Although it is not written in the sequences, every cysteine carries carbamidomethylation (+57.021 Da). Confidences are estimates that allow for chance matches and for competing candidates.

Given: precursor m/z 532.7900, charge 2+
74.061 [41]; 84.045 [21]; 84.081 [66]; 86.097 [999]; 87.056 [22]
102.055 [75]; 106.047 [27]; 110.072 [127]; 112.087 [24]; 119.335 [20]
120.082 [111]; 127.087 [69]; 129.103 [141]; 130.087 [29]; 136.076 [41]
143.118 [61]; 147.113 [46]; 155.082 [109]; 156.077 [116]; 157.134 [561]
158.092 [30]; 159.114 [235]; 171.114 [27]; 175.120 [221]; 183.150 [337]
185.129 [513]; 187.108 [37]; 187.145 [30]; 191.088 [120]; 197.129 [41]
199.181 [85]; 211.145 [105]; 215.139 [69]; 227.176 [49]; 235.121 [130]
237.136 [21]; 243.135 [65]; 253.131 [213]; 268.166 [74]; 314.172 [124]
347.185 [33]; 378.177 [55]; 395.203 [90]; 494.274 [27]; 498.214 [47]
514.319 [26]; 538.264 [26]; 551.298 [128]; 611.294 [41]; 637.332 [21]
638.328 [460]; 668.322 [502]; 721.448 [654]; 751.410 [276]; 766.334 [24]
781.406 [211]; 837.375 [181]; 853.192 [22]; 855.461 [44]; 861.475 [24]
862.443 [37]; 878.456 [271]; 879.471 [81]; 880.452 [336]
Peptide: ALEISGVGYR 99%
Mods: none | Elemental formula: C47H77N13O15 | Mass error: -0.7 ppm | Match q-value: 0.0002 | Organism: Streptomyces rimosus | Precursor neutral mass: 1063.565 Da
Peaks accounted for: 84.045: immonium E-18, 86.097: immonium L/I, 102.055: immonium E, 112.087: immonium R-17, 136.076: immonium Y, 157.134: a2, 158.092: y1-17, 175.120: y1, 185.129: b2, 215.139: internal LE-28, 243.135: internal LE, 314.172: b3, 378.177: y3-17, 395.203: y3, 494.274: y4, 551.298: y5, 638.328: y6, 751.410: y7, 862.443: y8-18, 880.452: y8

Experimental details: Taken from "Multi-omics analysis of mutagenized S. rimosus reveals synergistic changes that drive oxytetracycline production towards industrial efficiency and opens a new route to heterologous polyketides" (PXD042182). Sample species: Streptomyces rimosus subsp. rimosus. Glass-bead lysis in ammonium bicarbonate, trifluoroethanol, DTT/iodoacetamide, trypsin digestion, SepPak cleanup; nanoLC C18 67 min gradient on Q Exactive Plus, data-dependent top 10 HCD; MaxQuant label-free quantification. Protease for the digest: trypsin. Fragment peaks have been charge-reduced to 1+ wherever their charge could be determined.